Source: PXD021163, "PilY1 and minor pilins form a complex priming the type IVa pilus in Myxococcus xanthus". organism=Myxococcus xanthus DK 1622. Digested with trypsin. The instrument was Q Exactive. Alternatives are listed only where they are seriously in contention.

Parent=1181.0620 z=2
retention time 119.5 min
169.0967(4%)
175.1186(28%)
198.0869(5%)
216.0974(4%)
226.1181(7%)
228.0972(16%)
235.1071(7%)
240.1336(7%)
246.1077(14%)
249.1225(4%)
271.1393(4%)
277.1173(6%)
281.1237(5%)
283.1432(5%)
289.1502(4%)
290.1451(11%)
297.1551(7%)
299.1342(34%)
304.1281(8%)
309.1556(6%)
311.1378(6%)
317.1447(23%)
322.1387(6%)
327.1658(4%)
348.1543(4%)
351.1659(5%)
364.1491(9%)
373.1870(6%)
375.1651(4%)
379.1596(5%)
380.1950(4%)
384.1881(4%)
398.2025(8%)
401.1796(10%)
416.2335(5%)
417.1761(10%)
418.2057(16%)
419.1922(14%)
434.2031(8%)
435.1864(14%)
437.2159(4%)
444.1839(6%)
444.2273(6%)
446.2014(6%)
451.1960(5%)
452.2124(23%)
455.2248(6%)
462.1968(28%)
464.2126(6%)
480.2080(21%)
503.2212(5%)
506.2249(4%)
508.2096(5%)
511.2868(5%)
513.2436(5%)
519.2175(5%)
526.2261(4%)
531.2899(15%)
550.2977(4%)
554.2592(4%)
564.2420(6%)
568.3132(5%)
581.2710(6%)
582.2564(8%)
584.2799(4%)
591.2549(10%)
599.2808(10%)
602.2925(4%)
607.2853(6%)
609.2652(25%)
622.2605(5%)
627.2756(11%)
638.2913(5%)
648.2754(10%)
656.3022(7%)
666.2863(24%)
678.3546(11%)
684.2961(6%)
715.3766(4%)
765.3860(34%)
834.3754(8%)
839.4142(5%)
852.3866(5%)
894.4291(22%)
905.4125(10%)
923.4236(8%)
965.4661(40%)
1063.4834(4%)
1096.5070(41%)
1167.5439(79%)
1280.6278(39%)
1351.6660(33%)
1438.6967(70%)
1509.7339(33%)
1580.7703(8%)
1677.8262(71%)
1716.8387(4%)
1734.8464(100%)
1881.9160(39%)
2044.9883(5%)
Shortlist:
1) TGSAYFGPAASAIAMAESFLQDR	99%
Mods: none; Monoisotopic mass: 2360.1107 Da; Bond coverage: 20 of 22; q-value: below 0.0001; Order not shown by the fragments: T1-S3
Peak assignments: 1734.8464 y17, 1167.5439 y10, 1677.8262 y16, 1438.6967 y13, 1096.5070 y9, 965.4661 y8, 1881.9160 y18, 1280.6278 y11, 299.1342 b4-H2O, 765.3860 y6, 1351.6660 y12, 1509.7339 y14, 175.1186 y1, 462.1968 b5-H2O, 609.2652 b6-H2O, 666.2863 b7-H2O, 452.2124 a5, 317.1447 b4, 894.4291 y7, 480.2080 b5, 418.2057 y3, 228.0972 b3-H2O, 531.2899 y4, 246.1077 b3, 435.1864 internal-AESF, 290.1451 y2, 627.2756 b6, 678.3546 y5, 599.2808 a6, 401.1796 y3-NH3, 905.4125 b10-H2O, 364.1491 internal-ESF, 834.3754 b9-H2O, 398.2025 internal-PAASA, 1580.7703 y15, 923.4236 b10, 304.1281 internal-SAY-H2O, 240.1336 internal-PAA, 235.1071 internal-AY, 297.1551 internal-GPAA, 226.1181 internal-GPA, 656.3022 a7, 684.2961 b7, 373.1870 internal-FGPA, 322.1387 internal-SAY, 311.1378 internal-YF, 198.0869 internal-GSA-H2O, 283.1432 internal-YF-CO, 852.3866 b9, 379.1596 internal-GSAY, 511.2868 internal-PAASAI, 839.4142 y16++, 2044.9883 y19, 1716.8387 y17-H2O, 169.0967 internal-PA, 1063.4834 b12-H2O, 216.0974 internal-GSA, 327.1658 internal-PAAS, 289.1502 a4